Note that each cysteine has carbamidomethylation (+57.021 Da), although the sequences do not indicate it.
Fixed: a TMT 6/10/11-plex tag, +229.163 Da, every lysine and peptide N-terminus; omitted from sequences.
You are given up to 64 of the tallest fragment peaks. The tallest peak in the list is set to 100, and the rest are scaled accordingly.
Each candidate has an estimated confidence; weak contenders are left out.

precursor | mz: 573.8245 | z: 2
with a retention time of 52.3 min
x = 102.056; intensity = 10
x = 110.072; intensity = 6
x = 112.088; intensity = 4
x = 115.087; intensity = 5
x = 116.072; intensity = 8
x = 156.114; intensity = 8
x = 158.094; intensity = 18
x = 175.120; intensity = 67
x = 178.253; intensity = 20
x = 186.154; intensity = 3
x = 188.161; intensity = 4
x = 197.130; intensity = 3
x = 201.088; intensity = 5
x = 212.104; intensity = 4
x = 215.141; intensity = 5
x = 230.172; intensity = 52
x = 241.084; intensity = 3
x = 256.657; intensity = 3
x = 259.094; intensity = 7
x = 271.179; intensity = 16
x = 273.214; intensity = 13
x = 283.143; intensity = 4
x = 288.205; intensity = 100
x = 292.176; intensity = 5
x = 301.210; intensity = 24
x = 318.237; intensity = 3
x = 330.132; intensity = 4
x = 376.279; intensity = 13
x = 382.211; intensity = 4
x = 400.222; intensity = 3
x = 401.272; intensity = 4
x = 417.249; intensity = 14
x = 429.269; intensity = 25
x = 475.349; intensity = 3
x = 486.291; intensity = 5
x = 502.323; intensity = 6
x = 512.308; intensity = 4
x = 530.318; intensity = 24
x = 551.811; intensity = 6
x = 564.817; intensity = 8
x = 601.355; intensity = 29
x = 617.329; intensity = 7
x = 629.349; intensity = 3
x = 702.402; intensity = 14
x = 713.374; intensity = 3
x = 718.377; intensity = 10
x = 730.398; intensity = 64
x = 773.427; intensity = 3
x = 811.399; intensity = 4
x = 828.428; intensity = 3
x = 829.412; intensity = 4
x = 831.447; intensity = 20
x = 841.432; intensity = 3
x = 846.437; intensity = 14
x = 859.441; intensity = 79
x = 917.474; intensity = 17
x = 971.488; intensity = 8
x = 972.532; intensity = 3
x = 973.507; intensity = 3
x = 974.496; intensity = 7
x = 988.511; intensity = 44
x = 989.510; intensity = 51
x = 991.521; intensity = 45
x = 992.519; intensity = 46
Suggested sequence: AQTAEEIR
Assignment confidence: near certain, 99%
Other contenders: n/a
Modified residues: only the fixed ones; Molecular formula: C45[13C]4H84N13[15N]O17; Calculated mass: 1145.6243 Da; Share of listed intensity explained: 66%; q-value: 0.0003; Observed mass: 1145.634 Da; Order not shown by the fragments: none
Identified fragments: y2 (288.21), b6 (859.44), y1 (175.12), b5 (730.40), intact tag (230.17), b4 (601.36), b2 (429.27), b3 (530.32), b1 (301.21), a6 (831.45), y1-NH3 (158.09), y2-NH3 (271.18), a5 (702.40), y3 (417.25), y7 (846.44), a1 (273.21), y6 (718.38), imm E (102.06), precursor-H2O^2 (564.82), y5 (617.33), int. EE (259.09), a3 (502.32), int. AE (201.09), int. AEE (330.13), y7-NH3 (829.41), a2 (401.27), b3-H2O (512.31), imm R-NH3 (112.09), b6-H2O (841.43), b7 (972.53), y3-NH3 (400.22), b5-NH3 (713.37), int. EE-H2O (241.08), y7-H2O (828.43)

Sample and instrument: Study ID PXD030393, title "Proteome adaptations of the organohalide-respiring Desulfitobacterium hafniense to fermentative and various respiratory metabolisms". Species sampled: Desulfitobacterium hafniense DCB-2. Sample details: strain: DCB-2; material: cells; extract: OFF-Gel peptide fraction; fraction: 02. Proteins were proteolysed with trypsin. MS instrument: Orbitrap Fusion Lumos | fragmentation: HCD.